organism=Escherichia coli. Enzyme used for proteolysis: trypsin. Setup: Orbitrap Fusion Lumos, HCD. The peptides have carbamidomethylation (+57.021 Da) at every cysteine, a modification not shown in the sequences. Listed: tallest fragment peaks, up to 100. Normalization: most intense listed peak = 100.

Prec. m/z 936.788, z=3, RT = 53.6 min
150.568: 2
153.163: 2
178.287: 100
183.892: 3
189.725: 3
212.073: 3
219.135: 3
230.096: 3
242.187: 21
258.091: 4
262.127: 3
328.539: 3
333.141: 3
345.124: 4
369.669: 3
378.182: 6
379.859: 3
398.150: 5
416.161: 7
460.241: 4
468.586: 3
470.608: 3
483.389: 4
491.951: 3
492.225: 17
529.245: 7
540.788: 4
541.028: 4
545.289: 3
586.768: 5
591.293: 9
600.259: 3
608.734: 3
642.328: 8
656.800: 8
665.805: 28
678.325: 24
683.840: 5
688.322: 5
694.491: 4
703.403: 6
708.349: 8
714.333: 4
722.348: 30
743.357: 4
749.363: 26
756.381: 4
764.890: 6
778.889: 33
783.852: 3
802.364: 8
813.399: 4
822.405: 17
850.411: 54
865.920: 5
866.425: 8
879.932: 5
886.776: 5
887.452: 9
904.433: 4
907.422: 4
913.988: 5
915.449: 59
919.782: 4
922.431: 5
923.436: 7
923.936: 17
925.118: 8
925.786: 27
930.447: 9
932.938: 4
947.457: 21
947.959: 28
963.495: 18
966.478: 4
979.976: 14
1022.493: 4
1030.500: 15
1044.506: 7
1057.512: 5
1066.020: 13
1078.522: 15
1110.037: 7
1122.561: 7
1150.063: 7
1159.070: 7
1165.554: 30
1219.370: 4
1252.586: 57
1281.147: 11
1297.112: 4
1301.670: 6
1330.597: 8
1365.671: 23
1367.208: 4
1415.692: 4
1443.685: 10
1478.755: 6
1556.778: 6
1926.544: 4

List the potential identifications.
GSRNLCNIPCSALLSSDITASVNCAK
Match confidence: confident
Runners-up: none

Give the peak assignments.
[(230.10, "internal PC-CO"), (258.09, "internal PC"), (345.12, "internal PCS"), (378.18, "y3"), (416.16, "internal PCSA"), (492.23, "y4"), (529.25, "internal PCSAL"), (586.77, "b10^2"), (591.29, "y5"), (642.33, "internal PCSALL"), (656.80, "b12-H2O^2"), (665.81, "b12^2"), (678.33, "y6"), (688.32, "b6"), (722.35, "b13^2"), (749.36, "y7"), (778.89, "b14^2"), (802.36, "b7"), (813.40, "b15-H2O^2"), (822.41, "b15^2"), (850.41, "y8"), (865.92, "b16^2"), (866.43, "b16^2 isotope"), (887.45, "a8"), (915.45, "b8"), (923.44, "b17^2"), (947.46, "y18^2"), (947.96, "y18^2 isotope"), (963.50, "y9"), (979.98, "b18^2"), (1030.50, "b19^2"), (1057.51, "b20-NH3^2"), (1066.02, "b20^2"), (1078.52, "y10"), (1150.06, "b22-H2O^2"), (1159.07, "b22^2"), (1165.55, "y11"), (1252.59, "y12"), (1330.60, "b12"), (1365.67, "y13"), (1415.69, "a13"), (1443.69, "b13"), (1478.76, "y14"), (1556.78, "b14")]

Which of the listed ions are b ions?
b6, b7, b8, b10, b12, b13, b14, b15, b16, b17, b18, b19, b20 and b22.

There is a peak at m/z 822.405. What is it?
The signal at m/z 822.405 is annotated b15^2: the first 15 residues (GSRNLCNIPCSALLS), charge 2+.

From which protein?
Lysozyme C (LYZ, P00698, Gallus gallus), residues 89 to 114.